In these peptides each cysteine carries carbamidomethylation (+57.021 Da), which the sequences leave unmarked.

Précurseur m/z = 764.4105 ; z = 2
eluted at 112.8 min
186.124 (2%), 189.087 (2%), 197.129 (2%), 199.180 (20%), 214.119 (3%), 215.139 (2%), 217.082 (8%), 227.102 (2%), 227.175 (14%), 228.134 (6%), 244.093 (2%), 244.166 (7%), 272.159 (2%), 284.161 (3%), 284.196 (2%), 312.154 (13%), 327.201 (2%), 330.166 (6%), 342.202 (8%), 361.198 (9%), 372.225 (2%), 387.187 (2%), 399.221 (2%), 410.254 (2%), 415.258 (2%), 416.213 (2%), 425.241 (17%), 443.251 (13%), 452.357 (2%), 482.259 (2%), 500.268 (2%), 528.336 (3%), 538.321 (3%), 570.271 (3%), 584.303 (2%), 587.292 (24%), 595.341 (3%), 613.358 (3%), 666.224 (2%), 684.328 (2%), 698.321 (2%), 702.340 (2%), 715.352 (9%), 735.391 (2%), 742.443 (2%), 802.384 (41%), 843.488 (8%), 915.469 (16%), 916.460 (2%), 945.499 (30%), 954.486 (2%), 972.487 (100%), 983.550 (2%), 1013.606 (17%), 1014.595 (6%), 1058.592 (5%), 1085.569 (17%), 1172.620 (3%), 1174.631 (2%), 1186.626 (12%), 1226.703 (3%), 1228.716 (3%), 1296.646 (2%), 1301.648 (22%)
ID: LLDTIGISQPQ(+0.98)WR - very strong, 99%
PTMs: deamidation on Q11 | Chemical formula: C69H110N18O21 | Bond coverage: 9 of 12 | Source protein: Multifunctional protein CAD (CAD, P27708) | Residues: 1054-1066 | Protein's organism: Homo sapiens
Annotated peaks: 189.087 is internal DT-CO, 197.129 is internal TI-H2O, 199.180 is a2, 215.139 is internal TI, 217.082 is internal DT, 227.102 is internal PQ(+0.98), 227.175 is b2, 272.159 is internal TIG, 284.196 is internal IGI, 312.154 is internal LDT-H2O, 330.166 is internal LDT, 342.202 is b3, 361.198 is y2, 387.187 is internal DTIG, 415.258 is a4, 425.241 is b4-H2O, 443.251 is b4, 538.321 is b5-H2O, 570.271 is y4-NH3, 587.292 is y4, 595.341 is b6-H2O, 613.358 is b6, 698.321 is y5-NH3, 715.352 is y5, 802.384 is y6, 915.469 is y7, 954.486 is y8-H2O, 972.487 is y8, 1085.569 is y9, 1186.626 is y10, 1301.648 is y11
Another precursor seems to contribute: LNENLPESIFGAPK/2 at m/z 764.90, with 228.134 is b2, 244.166 is y2, 372.225 is y4, 584.303 is b5, 945.499 is y9, 1058.592 is y10

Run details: This sample is of Homo sapiens origin. Sample details: run type: fraction series; material: cell lysate tryptic digest; method: 2D SCX-RP UHPLC-MS/MS, long gradients; fraction: SCX 20 mM salt step. Enzyme: trypsin. The fragmentation method was HCD.